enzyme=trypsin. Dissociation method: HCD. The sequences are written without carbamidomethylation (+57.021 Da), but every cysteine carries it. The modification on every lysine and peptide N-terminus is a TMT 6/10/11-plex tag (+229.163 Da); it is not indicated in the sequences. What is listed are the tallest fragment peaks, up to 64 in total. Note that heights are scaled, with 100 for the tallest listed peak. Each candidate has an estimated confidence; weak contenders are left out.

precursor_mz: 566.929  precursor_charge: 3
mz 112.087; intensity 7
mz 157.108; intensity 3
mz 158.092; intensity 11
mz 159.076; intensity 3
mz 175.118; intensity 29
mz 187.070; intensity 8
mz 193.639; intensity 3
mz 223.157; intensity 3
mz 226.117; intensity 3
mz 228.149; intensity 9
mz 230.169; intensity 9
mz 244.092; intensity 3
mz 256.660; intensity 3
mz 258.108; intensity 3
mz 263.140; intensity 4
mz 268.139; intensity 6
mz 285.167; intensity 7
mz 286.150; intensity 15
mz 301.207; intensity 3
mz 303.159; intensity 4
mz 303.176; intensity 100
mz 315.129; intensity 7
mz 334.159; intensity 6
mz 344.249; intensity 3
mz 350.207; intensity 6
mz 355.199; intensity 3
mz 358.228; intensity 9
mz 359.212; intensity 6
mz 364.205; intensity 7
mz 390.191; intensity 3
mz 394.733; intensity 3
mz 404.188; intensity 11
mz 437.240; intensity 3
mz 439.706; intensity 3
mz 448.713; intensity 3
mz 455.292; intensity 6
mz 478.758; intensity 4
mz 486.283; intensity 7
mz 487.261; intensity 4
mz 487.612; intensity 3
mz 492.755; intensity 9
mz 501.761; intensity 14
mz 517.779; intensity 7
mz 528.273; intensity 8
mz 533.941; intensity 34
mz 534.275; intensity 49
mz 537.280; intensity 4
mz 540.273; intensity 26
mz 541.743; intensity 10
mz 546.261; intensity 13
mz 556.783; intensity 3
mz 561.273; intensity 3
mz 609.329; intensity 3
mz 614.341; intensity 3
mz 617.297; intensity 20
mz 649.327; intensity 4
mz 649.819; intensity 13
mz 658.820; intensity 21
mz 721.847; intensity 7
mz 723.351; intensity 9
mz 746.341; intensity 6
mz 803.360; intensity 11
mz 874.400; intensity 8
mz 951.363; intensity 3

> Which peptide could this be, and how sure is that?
{"RS[Phospho]GGGTAGEAGADQR": "confident, 98%"}

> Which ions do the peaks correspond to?
Imm-R-NH3 at 112.09 | y1-H2O at 157.11 | y1-NH3 at 158.09 | GT internal at 159.08 | y1 at 175.12 | GE internal at 187.07 | b1^2 at 193.64 | b2-H3PO4^2 at 228.15 | cleaved tag at 230.17 | DQ internal at 244.09 | b3-H3PO4^2 at 256.66 | AGE internal at 258.11 | b4-H3PO4^2 at 285.17 | y2-NH3 at 286.15 | y2 at 303.18 | ADQ internal at 315.13 | b4^2 at 334.16 | b6-H3PO4^2 at 364.21 | b6-H2O^2 at 404.19 | b7-H2O^2 at 439.71 | b7^2 at 448.71 | b2-H3PO4 at 455.29 | b9-H3PO4^2 at 492.76 | b10-H3PO4^2 at 528.27 | precursor-H3PO4^3 at 534.28 | b9^2 at 541.74 | y5 at 546.26 | b11-H3PO4^2 at 556.78 | y6 at 617.30 | b13-H3PO4^2 at 649.82 | y7 at 746.34 | y8 at 803.36 | y9 at 874.40

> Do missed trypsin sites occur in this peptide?
After R1; 1 in total.

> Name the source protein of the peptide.
HECT-type E3 ubiquitin transferase (CHLRE_07g312900v5, A0A2K3DIG8), residues 1121 to 1135.

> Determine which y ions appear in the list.
y1, y2, y5, y6, y7, y8 and y9.